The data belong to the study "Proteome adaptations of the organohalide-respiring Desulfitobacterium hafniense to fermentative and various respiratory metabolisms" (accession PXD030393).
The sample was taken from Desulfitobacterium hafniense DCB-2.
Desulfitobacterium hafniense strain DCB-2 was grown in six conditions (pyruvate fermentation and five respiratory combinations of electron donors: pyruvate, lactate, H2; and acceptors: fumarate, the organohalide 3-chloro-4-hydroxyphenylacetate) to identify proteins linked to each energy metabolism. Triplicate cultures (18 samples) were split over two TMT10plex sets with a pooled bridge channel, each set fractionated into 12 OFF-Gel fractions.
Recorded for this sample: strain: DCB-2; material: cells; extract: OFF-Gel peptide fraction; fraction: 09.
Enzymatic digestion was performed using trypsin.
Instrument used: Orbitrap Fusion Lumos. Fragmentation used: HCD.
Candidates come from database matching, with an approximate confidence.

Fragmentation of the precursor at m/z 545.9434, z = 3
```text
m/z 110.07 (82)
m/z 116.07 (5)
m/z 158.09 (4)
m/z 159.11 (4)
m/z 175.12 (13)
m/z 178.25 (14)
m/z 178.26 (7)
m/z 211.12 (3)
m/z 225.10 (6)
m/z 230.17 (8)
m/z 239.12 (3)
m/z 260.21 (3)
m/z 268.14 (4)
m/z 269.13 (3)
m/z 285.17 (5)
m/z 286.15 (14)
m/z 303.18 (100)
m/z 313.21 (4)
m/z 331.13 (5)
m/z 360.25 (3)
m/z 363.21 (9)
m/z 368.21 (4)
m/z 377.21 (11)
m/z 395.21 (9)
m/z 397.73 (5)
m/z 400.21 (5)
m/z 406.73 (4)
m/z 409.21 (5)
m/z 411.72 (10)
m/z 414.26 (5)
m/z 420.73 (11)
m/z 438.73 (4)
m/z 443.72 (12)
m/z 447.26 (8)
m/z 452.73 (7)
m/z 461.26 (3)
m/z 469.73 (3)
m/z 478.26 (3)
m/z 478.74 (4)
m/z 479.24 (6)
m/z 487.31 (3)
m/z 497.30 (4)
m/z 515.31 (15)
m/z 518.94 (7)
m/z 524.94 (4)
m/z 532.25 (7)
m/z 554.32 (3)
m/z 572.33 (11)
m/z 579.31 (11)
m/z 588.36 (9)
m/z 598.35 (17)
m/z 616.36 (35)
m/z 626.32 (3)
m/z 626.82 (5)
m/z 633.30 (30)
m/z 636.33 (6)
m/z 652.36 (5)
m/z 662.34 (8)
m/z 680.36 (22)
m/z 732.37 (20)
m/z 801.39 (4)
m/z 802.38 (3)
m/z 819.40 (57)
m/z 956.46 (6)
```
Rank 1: [+229.1629]-M[+15.9949]TTTHSVTNDQR 99%
Elemental formula: C62[13C]4H111N20[15N]O25S
Precursor error: +12.1 ppm
Matched intensity: 73%
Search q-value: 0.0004
Cleavage: one end was not made by the enzyme
Order not shown by the fragments: N9-D10
Assignments:
303.18	y2
110.07	H immonium
819.40	y7
616.36	b4-64
633.30	y5
680.36	b4
732.37	y6
515.31	b3-64
286.15	y2-17
175.12	y1
443.72	b6-18^2
579.31	b3
377.21	b1
662.34	b4-18
230.17	whole tag
452.73	b6^2
532.25	y4
225.10	int(HS)
956.46	y8
331.13	int(TND)
414.26	b2-64
285.17	y2-18
409.21	b5^2
400.21	b5-18^2
652.36	a4
158.09	y1-17
801.39	y7-18
478.74	y8^2
478.26	b2
211.12	int(TH-28)
469.73	y8-18^2
802.38	y7-17
239.12	int(TH)